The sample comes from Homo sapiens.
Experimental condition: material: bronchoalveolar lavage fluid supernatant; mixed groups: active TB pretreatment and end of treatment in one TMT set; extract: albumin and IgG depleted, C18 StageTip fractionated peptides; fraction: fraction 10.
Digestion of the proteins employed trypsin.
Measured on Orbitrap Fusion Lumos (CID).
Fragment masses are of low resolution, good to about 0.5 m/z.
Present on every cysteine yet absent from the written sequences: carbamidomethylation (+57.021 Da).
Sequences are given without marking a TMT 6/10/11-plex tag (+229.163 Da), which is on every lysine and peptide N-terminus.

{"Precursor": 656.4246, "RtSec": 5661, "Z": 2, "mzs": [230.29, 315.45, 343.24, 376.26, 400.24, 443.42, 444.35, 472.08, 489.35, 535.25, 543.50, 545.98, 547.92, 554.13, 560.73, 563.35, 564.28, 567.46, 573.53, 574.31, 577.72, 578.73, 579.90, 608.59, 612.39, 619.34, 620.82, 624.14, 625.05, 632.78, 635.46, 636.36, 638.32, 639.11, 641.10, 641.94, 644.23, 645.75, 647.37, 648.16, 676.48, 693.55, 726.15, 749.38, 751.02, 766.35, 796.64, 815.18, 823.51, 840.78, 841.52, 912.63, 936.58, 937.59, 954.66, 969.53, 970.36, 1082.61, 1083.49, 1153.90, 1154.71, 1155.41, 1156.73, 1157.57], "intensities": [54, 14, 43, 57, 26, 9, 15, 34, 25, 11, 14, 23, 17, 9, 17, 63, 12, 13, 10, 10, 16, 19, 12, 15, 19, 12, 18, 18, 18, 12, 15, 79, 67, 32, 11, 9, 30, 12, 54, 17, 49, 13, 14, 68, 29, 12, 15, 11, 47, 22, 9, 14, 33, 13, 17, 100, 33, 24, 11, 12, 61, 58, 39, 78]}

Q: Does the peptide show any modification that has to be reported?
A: Modifications to report: none.

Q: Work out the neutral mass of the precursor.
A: Neutral mass = 2 × (m/z − 1.00728) = 1310.835 Da.

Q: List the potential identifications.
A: LGYLFLK - very high, 99%

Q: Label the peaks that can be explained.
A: 376.26 is y1 | 489.35 is y2 | 636.36 is y3 | 749.38 is y4 | 912.63 is y5 | 969.53 is y6 | 343.24 is b1 | 400.24 is b2 | 563.35 is b3 | 676.48 is b4 | 823.51 is b5 | 936.58 is b6 | 535.25 is a3 | 647.37 is parent-H2O^2 | 564.28 is b3 iso1 | 937.59 is b6 iso1 | 970.36 is y6 iso1

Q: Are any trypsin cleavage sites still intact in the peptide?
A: No site was missed.